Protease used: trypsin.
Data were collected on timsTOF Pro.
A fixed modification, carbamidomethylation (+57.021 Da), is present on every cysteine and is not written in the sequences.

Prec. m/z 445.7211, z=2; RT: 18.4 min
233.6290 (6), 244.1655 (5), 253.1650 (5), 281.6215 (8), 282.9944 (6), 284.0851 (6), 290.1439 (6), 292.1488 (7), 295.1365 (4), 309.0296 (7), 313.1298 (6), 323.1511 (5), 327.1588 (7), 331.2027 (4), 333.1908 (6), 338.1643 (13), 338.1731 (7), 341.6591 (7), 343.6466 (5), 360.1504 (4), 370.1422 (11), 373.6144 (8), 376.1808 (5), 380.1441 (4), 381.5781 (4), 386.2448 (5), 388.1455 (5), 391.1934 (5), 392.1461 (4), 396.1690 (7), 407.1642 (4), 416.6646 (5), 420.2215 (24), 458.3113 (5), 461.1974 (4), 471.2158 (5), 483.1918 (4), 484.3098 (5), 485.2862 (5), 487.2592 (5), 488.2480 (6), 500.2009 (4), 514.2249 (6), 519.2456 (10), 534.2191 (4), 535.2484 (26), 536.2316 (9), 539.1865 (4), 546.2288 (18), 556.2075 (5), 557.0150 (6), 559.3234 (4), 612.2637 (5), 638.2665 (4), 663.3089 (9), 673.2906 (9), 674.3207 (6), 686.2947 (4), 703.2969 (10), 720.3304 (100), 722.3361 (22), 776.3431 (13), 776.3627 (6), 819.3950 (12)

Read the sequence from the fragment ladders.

For precursor m/z 445.7211 and charge 2+: neutral mass 889.428 Da.

In the y series, reading runs from the C-terminus and begins at water plus a proton (19.018):
y2 333.1908: +314.1730 = a gap that fits K + W (order open)
y3 420.2215: +87.0307 = S
y4 535.2484: +115.0269 = D
y5 663.3089: +128.0605 = Q
y6 720.3304: +57.0215 = G
y7 819.3950: +99.0646 = V
From the last y ion to the whole peptide (MH+): 71.04 = A

These singly charged ions give only part of the sequence: AVGQDS<gap 314.1730>.

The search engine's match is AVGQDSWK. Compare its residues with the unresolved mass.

314.1730 Da is WK, whose residues add up to 314.174.
Calculated mass 889.429 Da; observed 889.428 Da.

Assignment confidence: near certain, 99%
Fragment assignments: 323.1511 -> y5-H2O++, 333.1908 -> y2, 388.1455 -> internal GQDS, 420.2215 -> y3, 471.2158 -> b5, 535.2484 -> y4, 663.3089 -> y5, 703.2969 -> y6-NH3, 720.3304 -> y6, 819.3950 -> y7